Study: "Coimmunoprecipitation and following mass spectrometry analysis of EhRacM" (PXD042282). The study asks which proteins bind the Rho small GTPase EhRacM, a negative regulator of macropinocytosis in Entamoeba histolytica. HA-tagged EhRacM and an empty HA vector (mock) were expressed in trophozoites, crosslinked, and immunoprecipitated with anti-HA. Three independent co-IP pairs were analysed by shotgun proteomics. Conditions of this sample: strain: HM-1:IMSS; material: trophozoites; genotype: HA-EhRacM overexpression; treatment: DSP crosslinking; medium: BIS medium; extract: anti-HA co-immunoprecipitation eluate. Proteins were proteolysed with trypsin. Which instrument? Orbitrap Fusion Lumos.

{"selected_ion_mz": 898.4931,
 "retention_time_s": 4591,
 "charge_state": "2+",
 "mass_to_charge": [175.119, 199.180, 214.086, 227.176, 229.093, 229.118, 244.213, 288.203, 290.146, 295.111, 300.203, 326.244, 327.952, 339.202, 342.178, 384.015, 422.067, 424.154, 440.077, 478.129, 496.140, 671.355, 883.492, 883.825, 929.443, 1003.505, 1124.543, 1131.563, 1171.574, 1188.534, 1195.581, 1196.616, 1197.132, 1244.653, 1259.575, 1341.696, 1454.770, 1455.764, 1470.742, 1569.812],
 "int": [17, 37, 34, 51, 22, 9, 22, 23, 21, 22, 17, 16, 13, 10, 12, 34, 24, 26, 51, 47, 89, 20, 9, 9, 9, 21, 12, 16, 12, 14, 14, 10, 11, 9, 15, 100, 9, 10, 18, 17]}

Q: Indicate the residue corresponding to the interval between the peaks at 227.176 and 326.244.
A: A residue mass of 99.068, that of valine (V), matches the observed gap of 99.068.

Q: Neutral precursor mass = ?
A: Using (m/z − 1.00728) × 2, the mass is 1794.972 Da.

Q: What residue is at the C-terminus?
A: Arginine, symbol R.

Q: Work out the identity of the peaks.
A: 175.119 [y1] | 288.203 [y2] | 1003.505 [y8] | 1131.563 [y9] | 1244.653 [y10] | 1341.696 [y11] | 671.355 [y11++] | 1470.742 [y12] | 1569.812 [y13] | 227.176 [b2] | 326.244 [b3] | 199.180 [a2] | 339.202 [int(PLQ)]

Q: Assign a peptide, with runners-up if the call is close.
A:
1) IIVEPLQTQIEEDLR [99%]

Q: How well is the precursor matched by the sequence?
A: Computed m/z 898.4936, giving -0.6 ppm error.